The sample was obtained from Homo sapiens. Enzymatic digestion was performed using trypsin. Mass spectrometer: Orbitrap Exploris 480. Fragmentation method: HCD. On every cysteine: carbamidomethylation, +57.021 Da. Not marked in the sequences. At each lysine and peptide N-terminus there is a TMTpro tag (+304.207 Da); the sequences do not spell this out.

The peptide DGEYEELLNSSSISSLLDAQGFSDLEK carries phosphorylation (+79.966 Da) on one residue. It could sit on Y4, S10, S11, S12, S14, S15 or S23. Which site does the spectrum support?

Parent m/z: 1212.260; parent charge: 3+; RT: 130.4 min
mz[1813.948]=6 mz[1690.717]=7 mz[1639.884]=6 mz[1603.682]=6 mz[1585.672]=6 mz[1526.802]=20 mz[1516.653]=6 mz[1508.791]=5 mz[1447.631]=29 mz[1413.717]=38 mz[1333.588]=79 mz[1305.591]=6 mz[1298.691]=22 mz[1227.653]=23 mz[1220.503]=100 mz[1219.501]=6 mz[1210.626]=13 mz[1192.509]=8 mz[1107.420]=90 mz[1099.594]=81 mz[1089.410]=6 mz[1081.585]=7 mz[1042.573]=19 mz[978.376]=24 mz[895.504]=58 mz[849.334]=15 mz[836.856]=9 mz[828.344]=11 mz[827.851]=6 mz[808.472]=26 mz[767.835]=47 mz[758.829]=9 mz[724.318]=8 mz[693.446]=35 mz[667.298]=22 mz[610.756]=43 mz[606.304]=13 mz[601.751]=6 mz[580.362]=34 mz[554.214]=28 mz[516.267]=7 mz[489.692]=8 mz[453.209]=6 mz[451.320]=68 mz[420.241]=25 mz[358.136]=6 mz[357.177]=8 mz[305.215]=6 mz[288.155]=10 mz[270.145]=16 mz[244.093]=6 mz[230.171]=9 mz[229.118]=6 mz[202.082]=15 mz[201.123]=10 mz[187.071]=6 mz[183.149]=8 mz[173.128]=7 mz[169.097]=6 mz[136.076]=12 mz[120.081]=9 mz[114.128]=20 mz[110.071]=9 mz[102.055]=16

On the basis of b6 at 1107.420, b7 at 1220.503 and b8 at 1333.588, the site that fits is Y4, not S10. b6 at 1107.420, b7 at 1220.503 and b8 at 1333.588 can be matched with the modification on Y4, but not with it on S11. b6 at 1107.420, b7 at 1220.503 and b8 at 1333.588: consistent with Y4, not with S12. The modification is assigned to Y4: DGEY(ph)EELLNSSSISSLLDAQGFSDLEK.

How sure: 0.99
Fragment assignments: {"b7": 1220.503, "b6": 1107.420, "y7": 1099.594, "b8": 1333.588, "y1": 451.320, "y5": 895.504, "y10": 1413.717, "y3": 693.446, "y2": 580.362, "b9": 1447.631, "y4": 808.472, "b1": 420.241, "b5": 978.376, "y8": 1227.653, "y9": 1298.691, "y11": 1526.802, "y6": 1042.573, "imm. E": 102.055, "internal-SSI-H2O": 270.145, "internal-NS": 202.082, "b4": 849.334, "y8-NH3": 1210.626, "b3": 606.304, "imm. Y": 136.076, "internal-SI": 201.123, "internal-SSI": 288.155, "imm. F": 120.081, "a7": 1192.509, "b12-H2O": 1690.717, "y7-H2O": 1081.585, "internal-SI-CO": 173.128, "y14": 1813.948, "b11-H2O": 1603.682, "a8": 1305.591, "y12": 1639.884, "b10-H2O": 1516.653, "internal-GE": 187.071, "b6-H2O": 1089.410, "cleaved tag": 305.215, "internal-LD": 229.118, "y11-H2O": 1508.791}